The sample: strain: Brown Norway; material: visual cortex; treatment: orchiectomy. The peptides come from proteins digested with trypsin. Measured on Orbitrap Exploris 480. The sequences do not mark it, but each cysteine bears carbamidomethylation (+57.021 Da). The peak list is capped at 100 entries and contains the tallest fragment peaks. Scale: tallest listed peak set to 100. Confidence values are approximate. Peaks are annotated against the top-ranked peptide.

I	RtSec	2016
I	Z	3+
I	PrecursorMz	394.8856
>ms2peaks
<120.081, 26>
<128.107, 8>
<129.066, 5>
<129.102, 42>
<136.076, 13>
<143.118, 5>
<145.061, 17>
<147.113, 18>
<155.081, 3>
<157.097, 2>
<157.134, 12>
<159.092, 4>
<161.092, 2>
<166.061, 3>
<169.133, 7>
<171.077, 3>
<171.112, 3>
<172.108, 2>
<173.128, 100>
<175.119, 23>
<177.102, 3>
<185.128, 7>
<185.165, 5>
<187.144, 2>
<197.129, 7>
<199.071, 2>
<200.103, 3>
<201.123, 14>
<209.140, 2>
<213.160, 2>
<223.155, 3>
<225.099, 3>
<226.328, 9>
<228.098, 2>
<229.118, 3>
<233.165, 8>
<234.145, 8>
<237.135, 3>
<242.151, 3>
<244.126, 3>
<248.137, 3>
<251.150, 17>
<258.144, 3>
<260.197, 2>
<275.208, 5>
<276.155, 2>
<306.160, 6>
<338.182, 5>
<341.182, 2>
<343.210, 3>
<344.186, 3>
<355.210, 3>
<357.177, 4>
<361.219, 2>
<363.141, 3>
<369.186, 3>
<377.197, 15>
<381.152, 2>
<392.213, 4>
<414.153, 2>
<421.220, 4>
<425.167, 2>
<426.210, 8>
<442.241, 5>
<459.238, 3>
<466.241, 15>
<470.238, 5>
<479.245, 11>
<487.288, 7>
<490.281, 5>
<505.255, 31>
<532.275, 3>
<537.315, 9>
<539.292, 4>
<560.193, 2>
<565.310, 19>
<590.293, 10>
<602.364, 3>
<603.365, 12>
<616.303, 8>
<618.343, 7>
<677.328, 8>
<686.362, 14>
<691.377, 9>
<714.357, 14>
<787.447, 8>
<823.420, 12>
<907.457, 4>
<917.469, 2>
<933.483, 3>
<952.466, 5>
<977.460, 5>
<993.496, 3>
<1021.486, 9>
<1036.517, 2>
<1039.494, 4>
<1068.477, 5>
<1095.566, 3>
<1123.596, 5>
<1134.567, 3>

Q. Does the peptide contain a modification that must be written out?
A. Nope.

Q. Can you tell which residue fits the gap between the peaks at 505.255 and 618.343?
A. The gap equals 113.088 and corresponds to leucine or isoleucine (L/I), which has a residue mass of 113.084.

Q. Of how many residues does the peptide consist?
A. 10 amino acid residues.

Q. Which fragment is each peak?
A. 505.255 [y4], 175.119 [y1], 565.310 [b5], 251.150 [b2], 377.197 [y3], 466.241 [b4], 537.315 [a5], 618.343 [y5], 306.160 [y2], 338.182 [b3], 223.155 [a2]

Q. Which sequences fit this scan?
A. LHSQVLQAMR
Chance of being right: 99%
Apparently also in the isolation window: SLPDRTPFHTSLHSGTSK [z=5] - 147.113 [y1], 201.123 [b2], 234.145 [y2], 392.213 [y4], 479.245 [y5], 616.303 [y6], 917.469 [y9]